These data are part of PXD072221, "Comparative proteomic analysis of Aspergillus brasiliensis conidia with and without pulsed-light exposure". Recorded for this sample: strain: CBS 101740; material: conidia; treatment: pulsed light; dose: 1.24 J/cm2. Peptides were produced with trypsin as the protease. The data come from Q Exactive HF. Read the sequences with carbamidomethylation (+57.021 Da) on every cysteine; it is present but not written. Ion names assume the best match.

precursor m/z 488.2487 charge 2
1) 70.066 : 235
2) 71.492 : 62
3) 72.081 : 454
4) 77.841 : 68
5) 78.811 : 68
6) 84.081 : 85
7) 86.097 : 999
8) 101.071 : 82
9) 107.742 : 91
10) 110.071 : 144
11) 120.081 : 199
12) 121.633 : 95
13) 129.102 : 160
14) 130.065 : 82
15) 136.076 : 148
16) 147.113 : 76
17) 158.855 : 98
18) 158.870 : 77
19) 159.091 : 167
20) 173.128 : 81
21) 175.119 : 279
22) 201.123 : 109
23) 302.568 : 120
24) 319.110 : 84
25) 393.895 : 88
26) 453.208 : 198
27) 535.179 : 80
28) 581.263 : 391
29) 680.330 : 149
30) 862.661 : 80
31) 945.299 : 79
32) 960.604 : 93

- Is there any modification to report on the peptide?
  Yes, namely cyclisation to pyroglutamate on the N-terminus.

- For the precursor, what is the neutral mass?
  Take the m/z, subtract 1.00728, multiply what remains by 2, and you get 974.483 Da.

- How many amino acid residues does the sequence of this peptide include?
  8 amino acid residues.

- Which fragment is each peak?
  y1: 175.119
y3: 453.208
y4: 581.263
y5: 680.330
imm. V: 72.081
imm. L/I: 86.097
imm. Q: 101.071
imm. Y: 136.076

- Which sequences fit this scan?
  [-17.0265]-QALVQYDR (95%)

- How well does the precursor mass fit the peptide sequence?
  Theoretical m/z = 488.2483, thus error = +0.7 ppm.

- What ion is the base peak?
  At m/z 86.097 the ion is imm. L/I, which denotes the immonium ion of leucine or isoleucine.